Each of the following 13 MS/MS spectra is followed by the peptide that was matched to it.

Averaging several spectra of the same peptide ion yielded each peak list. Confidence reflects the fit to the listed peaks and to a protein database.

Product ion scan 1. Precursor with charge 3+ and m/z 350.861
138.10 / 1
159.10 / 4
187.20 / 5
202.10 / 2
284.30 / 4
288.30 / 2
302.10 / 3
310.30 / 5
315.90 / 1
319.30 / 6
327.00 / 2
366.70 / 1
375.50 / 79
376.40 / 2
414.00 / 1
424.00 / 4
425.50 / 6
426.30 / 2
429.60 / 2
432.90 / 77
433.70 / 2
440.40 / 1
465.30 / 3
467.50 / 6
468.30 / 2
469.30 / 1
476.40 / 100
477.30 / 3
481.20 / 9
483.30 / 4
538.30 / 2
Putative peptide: VSDPNLHLR - 0.99
Calculated mass: 1049.5618 Da; Intensity explained: 81%; Backbone bonds with an ion: 4 of 8; Protein's organism: Schizosaccharomyces pombe
Fragment annotation: 159.10 a(2)+ | 187.20 b(2)+ | 284.30 b(3)-H2O+ | 302.10 b(3)+ | 375.50 y(6)++ | 425.50 y(3)+ | 432.90 y(7)++ | 476.40 y(8)++

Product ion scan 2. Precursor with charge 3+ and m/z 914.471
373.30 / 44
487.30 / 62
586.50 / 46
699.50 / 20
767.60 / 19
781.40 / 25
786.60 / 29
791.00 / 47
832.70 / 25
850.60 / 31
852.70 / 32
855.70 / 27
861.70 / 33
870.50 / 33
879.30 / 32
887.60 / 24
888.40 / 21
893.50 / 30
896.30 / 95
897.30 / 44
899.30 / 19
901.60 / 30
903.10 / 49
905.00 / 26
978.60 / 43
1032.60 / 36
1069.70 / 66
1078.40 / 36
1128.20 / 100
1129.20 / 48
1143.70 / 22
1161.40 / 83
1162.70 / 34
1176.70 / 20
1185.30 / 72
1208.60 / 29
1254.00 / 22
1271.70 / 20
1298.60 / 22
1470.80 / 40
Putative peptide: YLLGQQEAEEPLVQQQTSIVNPEK - 0.99
Calculated mass: 2740.3919 Da; Intensity explained: 58%; Backbone bonds with an ion: 13 of 23; Protein's organism: Schizosaccharomyces pombe
Fragment annotation: 373.30 y(3)+ | 487.30 y(4)+ | 586.50 y(5)+ | 699.50 y(6)+ | 786.60 y(7)+ | 791.00 y(14)++ | 832.70 b(7)+ | 855.70 y(15)++ | 887.60 y(8)+ | 978.60 b(17)++ | 1032.60 b(9)+ | 1069.70 b(19)-H2O++ | 1078.40 b(19)++ | 1128.20 b(20)++ | 1143.70 y(10)+ | 1161.40 b(10)+ | 1176.70 y(21)++ | 1185.30 b(21)++ | 1271.70 y(11)+ | 1298.60 b(23)++ | 1470.80 b(13)+

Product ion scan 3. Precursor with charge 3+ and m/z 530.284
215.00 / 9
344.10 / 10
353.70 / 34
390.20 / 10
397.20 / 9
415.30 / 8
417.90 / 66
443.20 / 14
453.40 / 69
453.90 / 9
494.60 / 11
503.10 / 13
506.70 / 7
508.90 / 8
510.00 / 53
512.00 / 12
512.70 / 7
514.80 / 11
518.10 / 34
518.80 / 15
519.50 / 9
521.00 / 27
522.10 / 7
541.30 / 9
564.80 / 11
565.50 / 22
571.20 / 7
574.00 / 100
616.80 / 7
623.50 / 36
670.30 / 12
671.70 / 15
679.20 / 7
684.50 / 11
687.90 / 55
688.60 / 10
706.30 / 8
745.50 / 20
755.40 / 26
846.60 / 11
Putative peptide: VDEVQIAKPM(+15.99)LSSR - 0.99
Calculated mass: 1587.8290 Da; Intensity explained: 64%; Backbone bonds with an ion: 8 of 13; Protein's organism: Schizosaccharomyces pombe
Fragment annotation: 215.00 b(2)+ | 344.10 b(3)+ | 353.70 y(6)++ | 415.30 a(4)+ | 417.90 y(7)++ | 443.20 b(4)+ | 453.40 y(8)++ | 510.00 y(9)++ | 571.20 b(5)+ | 574.00 y(10)++ | 623.50 y(11)++ | 684.50 b(6)+ | 687.90 y(12)++ | 706.30 y(6)+ | 745.50 y(13)++ | 755.40 b(7)+

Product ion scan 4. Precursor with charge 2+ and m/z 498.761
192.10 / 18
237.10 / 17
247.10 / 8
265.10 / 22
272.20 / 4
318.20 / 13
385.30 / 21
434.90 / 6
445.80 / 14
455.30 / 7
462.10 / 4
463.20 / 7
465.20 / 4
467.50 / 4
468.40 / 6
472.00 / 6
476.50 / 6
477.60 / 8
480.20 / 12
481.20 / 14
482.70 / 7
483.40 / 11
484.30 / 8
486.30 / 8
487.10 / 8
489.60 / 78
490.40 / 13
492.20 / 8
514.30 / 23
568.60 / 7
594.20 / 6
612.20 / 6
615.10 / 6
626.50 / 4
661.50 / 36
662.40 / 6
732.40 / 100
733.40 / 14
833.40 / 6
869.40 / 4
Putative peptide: YTAFEPLR - 0.99
Calculated mass: 995.5076 Da; Intensity explained: 66%; Backbone bonds with an ion: 5 of 7; Protein's organism: Schizosaccharomyces pombe
Fragment annotation: 237.10 a(2)+ | 247.10 b(2)-H2O+ | 265.10 b(2)+ | 318.20 b(3)-H2O+ | 385.30 y(3)+ | 455.30 a(4)+ | 465.20 b(4)-H2O+ | 489.60 precursor-H2O++ | 514.30 y(4)+ | 594.20 b(5)-H2O+ | 612.20 b(5)+ | 661.50 y(5)+ | 662.40 y(5)+ isotope | 732.40 y(6)+ | 733.40 y(6)+ isotope | 833.40 y(7)+

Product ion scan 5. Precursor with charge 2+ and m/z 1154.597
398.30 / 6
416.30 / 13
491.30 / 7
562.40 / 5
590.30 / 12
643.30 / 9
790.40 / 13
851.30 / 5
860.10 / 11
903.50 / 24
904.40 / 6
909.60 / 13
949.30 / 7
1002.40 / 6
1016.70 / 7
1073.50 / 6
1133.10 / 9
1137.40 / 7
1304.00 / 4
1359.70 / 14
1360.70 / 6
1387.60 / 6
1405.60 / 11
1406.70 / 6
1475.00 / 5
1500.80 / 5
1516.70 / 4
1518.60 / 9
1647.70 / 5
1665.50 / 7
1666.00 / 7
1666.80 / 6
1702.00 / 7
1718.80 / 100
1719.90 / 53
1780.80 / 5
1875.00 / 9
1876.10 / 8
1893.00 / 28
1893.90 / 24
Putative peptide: YIVDVPFDGTQAVLFNIPDGK - 0.99
Calculated mass: 2307.1787 Da; Intensity explained: 91%; Backbone bonds with an ion: 10 of 20; Protein's organism: Schizosaccharomyces pombe
Fragment annotation: 398.30 y(4)-H2O+ | 416.30 y(4)+ | 491.30 b(4)+ | 562.40 a(5)+ | 590.30 b(5)+ | 643.30 y(6)+ | 790.40 y(7)+ | 860.10 y(16)++ | 903.50 y(8)+ | 904.40 y(8)+ isotope | 909.60 y(17)++ | 949.30 b(8)+ | 1002.40 y(9)+ | 1016.70 y(19)++ | 1073.50 y(10)+ | 1359.70 y(13)+ | 1360.70 y(13)+ isotope | 1387.60 b(13)-H2O+ | 1405.60 b(13)+ | 1406.70 b(13)+ isotope | 1500.80 b(14)-H2O+ | 1518.60 b(14)+ | 1647.70 b(15)-H2O+ | 1666.00 b(15)+ | 1666.80 b(15)+ isotope | 1702.00 y(16)-NH3+ | 1718.80 y(16)+ | 1719.90 y(16)+ isotope | 1875.00 b(17)-H2O+ | 1876.10 b(17)-H2O+ isotope | 1893.00 b(17)+ | 1893.90 b(17)+ isotope

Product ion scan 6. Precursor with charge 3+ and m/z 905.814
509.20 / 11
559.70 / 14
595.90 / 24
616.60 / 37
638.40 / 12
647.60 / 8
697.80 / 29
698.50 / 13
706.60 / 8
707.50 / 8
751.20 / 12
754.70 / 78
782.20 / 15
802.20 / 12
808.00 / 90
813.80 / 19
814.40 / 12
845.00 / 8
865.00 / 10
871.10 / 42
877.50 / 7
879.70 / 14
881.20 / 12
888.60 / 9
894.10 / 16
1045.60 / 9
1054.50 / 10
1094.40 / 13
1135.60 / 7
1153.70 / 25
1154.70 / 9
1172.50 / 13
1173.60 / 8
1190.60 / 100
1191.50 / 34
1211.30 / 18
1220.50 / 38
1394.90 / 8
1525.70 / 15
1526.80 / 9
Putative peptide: YLPPGTQVVVVSATLPQDVLEM(+15.99)TNK - 0.90
Calculated mass: 2714.4201 Da; Intensity explained: 56%; Backbone bonds with an ion: 8 of 24; Protein's organism: Schizosaccharomyces pombe
Fragment annotation: 509.20 y(4)+ | 595.90 y(10)++ | 638.40 y(5)+ | 647.60 b(13)-H2O++ | 751.20 y(6)+ | 754.70 b(15)-H2O++ | 782.20 y(14)++ | 881.20 y(16)++ | 1054.50 b(10)+ | 1135.60 b(11)-H2O+ | 1153.70 b(11)+ | 1154.70 b(11)+ isotope | 1172.50 y(10)-H2O+ | 1173.60 y(10)-H2O+ isotope | 1190.60 y(10)+ | 1191.50 y(10)+ isotope | 1211.30 y(23)-H2O++ | 1220.50 y(23)++ | 1394.90 b(14)-H2O+ | 1525.70 b(15)+ | 1526.80 b(15)+ isotope

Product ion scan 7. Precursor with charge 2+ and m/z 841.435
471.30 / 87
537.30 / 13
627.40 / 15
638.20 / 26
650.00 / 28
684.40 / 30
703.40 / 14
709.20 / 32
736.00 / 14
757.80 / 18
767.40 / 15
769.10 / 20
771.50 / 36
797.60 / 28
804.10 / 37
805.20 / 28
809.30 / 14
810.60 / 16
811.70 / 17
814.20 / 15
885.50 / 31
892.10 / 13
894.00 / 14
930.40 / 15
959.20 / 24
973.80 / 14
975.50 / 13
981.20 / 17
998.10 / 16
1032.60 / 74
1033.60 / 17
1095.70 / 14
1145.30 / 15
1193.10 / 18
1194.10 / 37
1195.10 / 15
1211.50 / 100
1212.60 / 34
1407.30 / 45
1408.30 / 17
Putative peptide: YLEMIFNSGGVPVGAK - 0.99
Calculated mass: 1680.8545 Da; Intensity explained: 46%; Backbone bonds with an ion: 8 of 15; Protein's organism: Schizosaccharomyces pombe
Fragment annotation: 471.30 y(5)+ | 537.30 b(4)+ | 627.40 y(7)+ | 684.40 y(8)+ | 703.40 y(14)++ | 771.50 y(9)+ | 797.60 b(6)+ | 885.50 y(10)+ | 1032.60 y(11)+ | 1033.60 y(11)+ isotope | 1211.50 b(11)+ | 1212.60 b(11)+ isotope

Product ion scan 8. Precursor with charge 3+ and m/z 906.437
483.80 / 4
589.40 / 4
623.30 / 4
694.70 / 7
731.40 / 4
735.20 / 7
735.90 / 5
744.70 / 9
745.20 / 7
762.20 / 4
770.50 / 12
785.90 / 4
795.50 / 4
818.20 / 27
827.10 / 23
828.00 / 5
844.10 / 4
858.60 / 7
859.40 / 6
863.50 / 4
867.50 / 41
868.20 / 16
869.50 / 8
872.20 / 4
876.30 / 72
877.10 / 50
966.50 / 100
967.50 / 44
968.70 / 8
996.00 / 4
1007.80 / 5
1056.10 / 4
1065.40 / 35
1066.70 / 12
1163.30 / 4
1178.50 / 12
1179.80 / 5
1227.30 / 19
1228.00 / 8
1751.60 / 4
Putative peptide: YTPARPGDSTM(+15.99)C(+57.02)DALVPFVETFVK - 0.90
Calculated mass: 2716.2877 Da; Intensity explained: 74%; Backbone bonds with an ion: 9 of 23; Protein's organism: Schizosaccharomyces pombe
Fragment annotation: 483.80 y(8)++ | 589.40 b(5)+ | 623.30 y(5)+ | 770.50 b(14)++ | 818.20 b(15)-H2O++ or b(15)-NH3++ | 827.10 b(15)++ | 858.60 b(8)+ | 867.50 b(16)-H2O++ | 868.20 b(16)-NH3++ | 869.50 y(7)+ | 876.30 b(16)++ | 966.50 y(8)+ | 967.50 y(8)+ isotope | 1056.10 y(19)-H2O++ | 1065.40 y(9)+ or y(19)++ | 1163.30 b(21)++ | 1178.50 y(21)++ or y(10)+ | 1227.30 y(22)++ | 1228.00 b(22)-NH3++ or b(22)-H2O++ | 1751.60 b(16)+

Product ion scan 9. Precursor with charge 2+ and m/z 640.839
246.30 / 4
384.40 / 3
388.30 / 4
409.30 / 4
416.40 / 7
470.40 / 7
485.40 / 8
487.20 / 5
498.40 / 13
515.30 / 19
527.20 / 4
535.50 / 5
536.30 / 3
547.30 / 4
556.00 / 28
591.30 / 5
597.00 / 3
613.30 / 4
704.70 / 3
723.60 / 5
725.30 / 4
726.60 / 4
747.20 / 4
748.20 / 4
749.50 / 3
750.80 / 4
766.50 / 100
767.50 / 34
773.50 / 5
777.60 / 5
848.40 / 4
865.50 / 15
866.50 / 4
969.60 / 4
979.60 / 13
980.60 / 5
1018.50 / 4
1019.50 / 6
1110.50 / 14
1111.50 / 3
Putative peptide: VAMNVPIFFDK - 0.99
Calculated mass: 1279.6635 Da; Intensity explained: 76%; Backbone bonds with an ion: 8 of 10; Protein's organism: Schizosaccharomyces pombe
Fragment annotation: 388.30 a(4)+ | 409.30 y(3)+ | 416.40 b(4)+ | 498.40 b(5)-NH3+ | 515.30 b(5)+ | 556.00 y(9)++ or y(4)+ | 591.30 y(10)++ | 725.30 b(7)+ | 749.50 y(6)-NH3+ | 766.50 y(6)+ | 767.50 y(6)+ isotope | 848.40 y(7)-NH3+ | 865.50 y(7)+ | 866.50 y(7)+ isotope | 979.60 y(8)+ | 980.60 y(8)+ isotope | 1019.50 b(9)+ | 1110.50 y(9)+ | 1111.50 y(9)+ isotope

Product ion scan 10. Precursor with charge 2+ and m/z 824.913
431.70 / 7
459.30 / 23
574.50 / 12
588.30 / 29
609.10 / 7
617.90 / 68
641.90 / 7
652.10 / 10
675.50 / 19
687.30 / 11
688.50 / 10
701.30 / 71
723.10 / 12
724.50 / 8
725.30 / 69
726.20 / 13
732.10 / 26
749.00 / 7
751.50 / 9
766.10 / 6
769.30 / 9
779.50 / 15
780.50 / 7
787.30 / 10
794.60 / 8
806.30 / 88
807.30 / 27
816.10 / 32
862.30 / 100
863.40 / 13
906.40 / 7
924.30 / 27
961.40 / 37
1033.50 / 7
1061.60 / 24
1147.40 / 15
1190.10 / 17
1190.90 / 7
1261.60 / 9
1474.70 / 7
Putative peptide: SVLDSWVHHEANVR - 0.99
Calculated mass: 1647.8118 Da; Intensity explained: 63%; Backbone bonds with an ion: 11 of 13; Protein's organism: Schizosaccharomyces pombe
Fragment annotation: 431.70 y(7)++ | 459.30 y(4)+ | 574.50 y(9)++ | 588.30 y(5)+ | 617.90 y(10)++ | 675.50 y(11)++ | 725.30 y(6)+ | 726.20 y(6)+ isotope | 732.10 y(12)++ | 769.30 b(7)-H2O+ | 787.30 b(7)+ | 816.10 precursor-H2O++ | 862.30 y(7)+ | 863.40 y(7)+ isotope | 906.40 b(8)-H2O+ | 924.30 b(8)+ | 961.40 y(8)+ | 1033.50 a(9)+ | 1061.60 b(9)+ | 1147.40 y(9)+ | 1261.60 b(11)+ | 1474.70 b(13)+

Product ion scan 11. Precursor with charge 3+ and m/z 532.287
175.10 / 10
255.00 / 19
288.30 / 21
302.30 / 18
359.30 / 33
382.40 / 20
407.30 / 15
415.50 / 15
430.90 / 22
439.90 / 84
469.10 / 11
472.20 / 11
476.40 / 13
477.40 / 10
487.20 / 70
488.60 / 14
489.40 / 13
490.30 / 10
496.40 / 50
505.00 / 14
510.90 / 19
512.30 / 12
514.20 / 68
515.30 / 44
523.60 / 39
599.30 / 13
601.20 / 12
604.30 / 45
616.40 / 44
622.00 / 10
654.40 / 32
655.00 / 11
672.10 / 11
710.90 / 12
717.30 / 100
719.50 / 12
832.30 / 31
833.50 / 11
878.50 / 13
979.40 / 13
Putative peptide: VYDLLLDFEQALR - 0.99
Calculated mass: 1593.8403 Da; Intensity explained: 58%; Backbone bonds with an ion: 7 of 12; Protein's organism: Schizosaccharomyces pombe
Fragment annotation: 175.10 y(1)+ | 288.30 y(2)+ | 359.30 y(3)+ or b(6)++ | 382.40 y(6)++ | 439.90 y(7)++ | 487.20 y(4)+ | 496.40 y(8)++ | 599.30 y(5)-NH3+ | 604.30 b(5)+ | 616.40 y(5)+ | 654.40 b(11)++ | 710.90 b(12)++ | 717.30 b(6)+ | 832.30 b(7)+ | 878.50 y(7)+ | 979.40 b(8)+

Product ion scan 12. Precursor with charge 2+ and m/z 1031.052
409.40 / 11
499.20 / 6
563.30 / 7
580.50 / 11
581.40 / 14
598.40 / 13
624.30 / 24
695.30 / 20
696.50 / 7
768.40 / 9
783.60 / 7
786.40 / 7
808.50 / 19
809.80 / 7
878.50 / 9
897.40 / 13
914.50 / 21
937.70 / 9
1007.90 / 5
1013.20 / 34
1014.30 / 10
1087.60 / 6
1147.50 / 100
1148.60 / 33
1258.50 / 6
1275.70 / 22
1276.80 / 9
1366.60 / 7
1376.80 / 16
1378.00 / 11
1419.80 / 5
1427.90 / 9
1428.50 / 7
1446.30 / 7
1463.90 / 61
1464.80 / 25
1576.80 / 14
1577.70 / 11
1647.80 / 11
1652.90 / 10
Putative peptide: VNSLAISTQPLELASQSFR - 0.99
Calculated mass: 2060.0902 Da; Intensity explained: 81%; Backbone bonds with an ion: 11 of 18; Protein's organism: Schizosaccharomyces pombe
Fragment annotation: 409.40 y(3)+ | 580.50 b(6)-H2O+ | 581.40 b(6)-NH3+ | 598.40 b(6)+ | 624.30 y(5)+ | 695.30 y(6)+ | 768.40 b(8)-H2O+ | 786.40 b(8)+ | 808.50 y(7)+ | 897.40 b(9)-NH3+ | 914.50 b(9)+ | 937.70 y(8)+ | 1147.50 y(10)+ | 1148.60 y(10)+ isotope | 1258.50 y(11)-NH3+ | 1275.70 y(11)+ | 1276.80 y(11)+ isotope | 1366.60 b(13)+ | 1376.80 y(12)+ | 1378.00 y(12)+ isotope | 1419.80 b(14)-H2O+ | 1463.90 y(13)+ | 1464.80 y(13)+ isotope | 1576.80 y(14)+ | 1577.70 y(14)+ isotope | 1647.80 y(15)+ | 1652.90 b(16)+

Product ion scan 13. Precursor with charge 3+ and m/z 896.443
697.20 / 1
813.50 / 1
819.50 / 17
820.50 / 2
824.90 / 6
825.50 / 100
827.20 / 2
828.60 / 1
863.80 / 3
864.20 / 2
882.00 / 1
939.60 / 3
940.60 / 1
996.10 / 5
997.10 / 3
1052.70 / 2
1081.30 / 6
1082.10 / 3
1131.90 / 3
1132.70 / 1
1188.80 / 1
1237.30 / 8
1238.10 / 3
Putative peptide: VDPNTGLIDYDMLEHDAQLFRPK - 0.90
Calculated mass: 2686.3061 Da; Intensity explained: 81%; Backbone bonds with an ion: 6 of 22; Protein's organism: Schizosaccharomyces pombe
Fragment annotation: 819.50 y(21)-H2O+++ or y(21)-NH3+++ | 825.50 y(21)+++ | 939.60 y(15)++ | 996.10 y(16)++ | 1052.70 y(17)++ | 1081.30 y(18)++ | 1131.90 y(19)++ | 1237.30 y(21)++

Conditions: The material is from Schizosaccharomyces pombe. Fragmentation type: CID. Low-resolution MS/MS; allow 0.5 m/z on fragment masses.